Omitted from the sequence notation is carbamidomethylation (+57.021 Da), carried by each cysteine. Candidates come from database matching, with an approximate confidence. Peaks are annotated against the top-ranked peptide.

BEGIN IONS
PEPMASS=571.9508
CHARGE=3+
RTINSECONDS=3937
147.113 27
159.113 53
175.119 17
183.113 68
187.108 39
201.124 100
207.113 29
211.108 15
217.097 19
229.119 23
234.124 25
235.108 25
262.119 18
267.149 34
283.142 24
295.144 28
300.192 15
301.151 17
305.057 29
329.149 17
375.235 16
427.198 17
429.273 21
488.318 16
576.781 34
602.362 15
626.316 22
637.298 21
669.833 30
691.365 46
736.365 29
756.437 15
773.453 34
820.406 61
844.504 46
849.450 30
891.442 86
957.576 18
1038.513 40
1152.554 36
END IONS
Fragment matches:
y1 147.11
internal SV-CO 159.11
internal SV 187.11
a2 201.12
internal FS-CO 207.11
b2-H2O 211.11
internal FS-H2O 217.10
b2 229.12
internal NF-CO 234.12
internal FS 235.11
internal NF 262.12
internal SVN-H2O 283.14
internal SVN 301.15
y10++ 576.78
y11++ 626.32
y12++ 669.83
y6 691.37
y7 820.41
y8 891.44
y9 1038.51
y10 1152.55
Best candidate: EVFSVNFAESEEAKK - confident
Mods: none | Calculated monoisotopic mass: 1712.8257 Da | Error: +2.8 ppm | Matched intensity: 61% | Backbone bonds with an ion: 9 of 14 | Measured neutral mass: 1712.831 Da | Specificity: one end was not made by the enzyme

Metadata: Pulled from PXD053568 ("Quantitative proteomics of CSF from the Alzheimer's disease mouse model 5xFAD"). Taxonomy: Mus musculus. 5 µL CSF digested with LysC/trypsin in ammonium bicarbonate with deoxycholate, reduced and alkylated, STAGE-tip C18 desalting; EASY-nLC 1000, 120 min gradient, Q Exactive HF, DDA and DIA; label-free quantification. Conditions of this sample: material: cerebrospinal fluid. The proteins were cleaved with trypsin. Instrument used: Q Exactive HF. Fragmentation used: HCD.